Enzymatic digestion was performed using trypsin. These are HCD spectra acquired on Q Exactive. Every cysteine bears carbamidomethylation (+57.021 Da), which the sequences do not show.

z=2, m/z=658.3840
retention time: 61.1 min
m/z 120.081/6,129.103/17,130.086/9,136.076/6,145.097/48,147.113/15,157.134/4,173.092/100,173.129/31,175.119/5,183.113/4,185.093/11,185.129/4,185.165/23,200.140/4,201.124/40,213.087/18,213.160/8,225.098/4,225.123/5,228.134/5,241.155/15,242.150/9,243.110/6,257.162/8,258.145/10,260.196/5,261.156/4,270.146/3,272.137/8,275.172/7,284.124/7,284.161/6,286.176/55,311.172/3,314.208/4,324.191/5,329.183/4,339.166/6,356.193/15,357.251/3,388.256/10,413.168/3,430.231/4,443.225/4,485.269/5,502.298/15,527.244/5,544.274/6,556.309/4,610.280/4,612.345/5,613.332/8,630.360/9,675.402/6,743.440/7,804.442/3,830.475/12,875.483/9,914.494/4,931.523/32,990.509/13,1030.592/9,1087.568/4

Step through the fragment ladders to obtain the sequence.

A precursor at m/z 658.3840 with charge 2+ means a neutral mass of 1314.753 Da.

The y-ion series, read from the C-terminus, with a start of 19.018 (water plus a proton):
y1 147.113: +128.095 = K
y2 275.172: +128.059 = Q
y3 388.256: +113.084 = L/I
y4 502.298: +114.042 = N
y5 630.360: +128.062 = Q
y6 743.440: +113.080 = L/I
y7 830.475: +87.035 = S
y8 931.523: +101.048 = T
y9 1030.592: +99.069 = V
Delta (MH+ - last y): 285.17 = residues not identified by this step

b series, N-terminal end first, starting from the mass of a proton (1.007):
b2 173.092: +172.085 = possibly A + T (order not shown)
b3 286.176: +113.084 = L/I

Partial sequence: [172.085]LVTSLQNLQK. L is written for L/I.

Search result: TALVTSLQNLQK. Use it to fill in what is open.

172.085: TA, 172.085 by calculation
Its calculated mass is 1314.751 Da, and the precursor gives 1314.753.

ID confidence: confident, 99%
Matched peaks: y1-H2O (129.103), y1-NH3 (130.086), a2 (145.097), y1 (147.113), int. AL-CO (157.134), b2 (173.092), int. VT-CO (173.129), int. VT-H2O (183.113), int. AL (185.129), int. LV-CO (185.165), int. NL-CO (200.140), int. VT (201.124), int. LV (213.160), int. NL (228.134), int. LQ (242.150), int. QN (243.110), y2-H2O (257.162), y2-NH3 (258.145), y2 (275.172), b3 (286.176), int. SLQ-H2O (311.172), int. LVT (314.208), int. SLQ (329.183), int. LQN (356.193), y3 (388.256), int. TSLQ (430.231), int. SLQN (443.225), y4-NH3 (485.269), y4 (502.298), y5-NH3 (613.332), y5 (630.360), y6 (743.440), y7 (830.475), y8-NH3 (914.494), y8 (931.523), y9 (1030.592)
Probable co-eluting peptide: DIPDAETNSLLK, 2+, precursor 658.34. Ions: y2 (260.196), y6 (675.402), y7 (804.442), y8 (875.483), y9 (990.509), y10 (1087.568)